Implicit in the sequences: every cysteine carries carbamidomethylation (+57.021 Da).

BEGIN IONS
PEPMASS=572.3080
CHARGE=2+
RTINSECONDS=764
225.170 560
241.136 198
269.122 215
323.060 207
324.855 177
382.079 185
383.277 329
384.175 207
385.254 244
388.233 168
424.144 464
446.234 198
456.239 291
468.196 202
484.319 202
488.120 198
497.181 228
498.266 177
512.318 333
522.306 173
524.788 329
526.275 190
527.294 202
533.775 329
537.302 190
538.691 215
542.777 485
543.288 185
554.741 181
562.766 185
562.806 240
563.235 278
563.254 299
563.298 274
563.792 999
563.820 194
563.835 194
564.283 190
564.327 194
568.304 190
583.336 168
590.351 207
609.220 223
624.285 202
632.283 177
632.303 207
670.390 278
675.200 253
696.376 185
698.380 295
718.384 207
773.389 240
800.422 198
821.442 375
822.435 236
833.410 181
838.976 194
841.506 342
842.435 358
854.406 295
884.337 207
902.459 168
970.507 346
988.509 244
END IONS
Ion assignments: none made
Plausible peptides: no peptide assigned
Measured neutral mass: 1142.601 Da

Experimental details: The specimen is from Homo sapiens. Recorded for this sample: strain: HIEC-6; treatment: control IgG pull-down; extract: immunoprecipitation. For digestion, trypsin was used. The peptides were measured on Bruker Daltonics timsTOF series.